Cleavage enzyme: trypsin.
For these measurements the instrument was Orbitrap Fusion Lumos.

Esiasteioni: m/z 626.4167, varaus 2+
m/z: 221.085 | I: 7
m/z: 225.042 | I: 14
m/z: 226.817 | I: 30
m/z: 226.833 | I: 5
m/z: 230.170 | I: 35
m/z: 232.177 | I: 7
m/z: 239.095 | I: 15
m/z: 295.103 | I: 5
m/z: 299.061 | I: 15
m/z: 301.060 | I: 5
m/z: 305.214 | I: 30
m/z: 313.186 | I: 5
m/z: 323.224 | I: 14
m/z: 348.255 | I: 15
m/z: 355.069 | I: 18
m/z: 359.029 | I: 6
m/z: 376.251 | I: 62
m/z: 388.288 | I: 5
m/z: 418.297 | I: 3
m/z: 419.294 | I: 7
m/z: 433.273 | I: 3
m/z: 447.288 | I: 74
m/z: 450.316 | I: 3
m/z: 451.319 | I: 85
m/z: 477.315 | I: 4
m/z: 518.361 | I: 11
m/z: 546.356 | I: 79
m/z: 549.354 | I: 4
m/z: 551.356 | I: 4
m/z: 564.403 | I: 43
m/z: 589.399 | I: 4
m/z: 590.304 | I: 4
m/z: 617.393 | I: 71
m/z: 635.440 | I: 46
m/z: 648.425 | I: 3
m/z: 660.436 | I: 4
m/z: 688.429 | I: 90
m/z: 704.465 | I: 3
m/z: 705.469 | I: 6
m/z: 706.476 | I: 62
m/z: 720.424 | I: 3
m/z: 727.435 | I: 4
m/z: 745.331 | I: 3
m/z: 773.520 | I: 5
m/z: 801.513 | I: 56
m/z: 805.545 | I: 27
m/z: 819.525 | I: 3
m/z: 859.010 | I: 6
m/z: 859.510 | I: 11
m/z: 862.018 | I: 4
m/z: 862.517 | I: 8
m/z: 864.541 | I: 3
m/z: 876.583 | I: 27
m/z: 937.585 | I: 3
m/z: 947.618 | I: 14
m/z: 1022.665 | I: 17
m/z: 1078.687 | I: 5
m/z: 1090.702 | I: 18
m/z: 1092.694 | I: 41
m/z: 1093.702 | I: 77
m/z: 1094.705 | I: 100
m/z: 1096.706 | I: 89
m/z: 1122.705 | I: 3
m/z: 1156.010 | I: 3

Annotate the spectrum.
m/z 305.214: tag ion
m/z 313.186: internal-AVAA
m/z 348.255: a1
m/z 376.251: b1
m/z 419.294: a2
m/z 447.288: b2
m/z 451.319: y1
m/z 518.361: a3
m/z 546.356: b3
m/z 564.403: y2
m/z 589.399: a4
m/z 617.393: b4
m/z 635.440: y3
m/z 660.436: a5
m/z 688.429: b5
m/z 706.476: y4
m/z 773.520: a6
m/z 801.513: b6
m/z 805.545: y5
m/z 876.583: y6

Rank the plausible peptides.
(tmtpro)-AAVAAIK(tmtpro) - confident

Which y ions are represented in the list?
y1, y2, y3, y4, y5 and y6.

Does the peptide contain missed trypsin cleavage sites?
It has none.